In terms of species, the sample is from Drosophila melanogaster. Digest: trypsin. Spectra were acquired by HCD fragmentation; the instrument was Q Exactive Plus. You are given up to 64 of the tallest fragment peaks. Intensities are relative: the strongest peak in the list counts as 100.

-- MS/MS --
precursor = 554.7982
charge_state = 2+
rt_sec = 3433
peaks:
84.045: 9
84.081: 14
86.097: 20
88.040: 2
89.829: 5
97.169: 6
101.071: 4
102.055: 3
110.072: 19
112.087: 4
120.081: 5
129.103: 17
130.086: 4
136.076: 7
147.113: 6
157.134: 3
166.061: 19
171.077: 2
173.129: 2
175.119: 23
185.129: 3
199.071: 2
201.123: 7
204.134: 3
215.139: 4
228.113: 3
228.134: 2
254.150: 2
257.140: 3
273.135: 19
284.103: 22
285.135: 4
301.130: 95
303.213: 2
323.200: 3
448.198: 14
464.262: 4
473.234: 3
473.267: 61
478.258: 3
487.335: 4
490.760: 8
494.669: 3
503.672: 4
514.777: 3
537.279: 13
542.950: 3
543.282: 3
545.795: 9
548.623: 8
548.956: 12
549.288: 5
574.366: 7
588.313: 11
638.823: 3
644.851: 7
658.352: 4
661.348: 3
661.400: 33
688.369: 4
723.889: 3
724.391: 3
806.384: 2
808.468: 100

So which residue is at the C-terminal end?
Arginine, written R.

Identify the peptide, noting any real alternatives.
YHFSSALKR
Est. probability: 0.99

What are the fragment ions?
immonium K-NH3 at 84.08, immonium L/I at 86.10, immonium H at 110.07, immonium R-NH3 at 112.09, immonium F at 120.08, immonium Y at 136.08, int(AL-CO) at 157.13, y(1) at 175.12, int(AL) at 185.13, int(HF-CO) at 257.14, a(2) at 273.14, int(HF) at 285.14, b(2) at 301.13, y(2) at 303.21, b(3) at 448.20, y(8)-H2O++ at 464.26, y(8)++ at 473.27, y(4) at 487.34, prec-H2O++ at 545.80, y(5) at 574.37, y(6) at 661.40, b(7) at 806.38, y(7) at 808.47

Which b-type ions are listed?
b2, b3 and b7.

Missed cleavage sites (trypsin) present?
Missed sites: 1, after K8.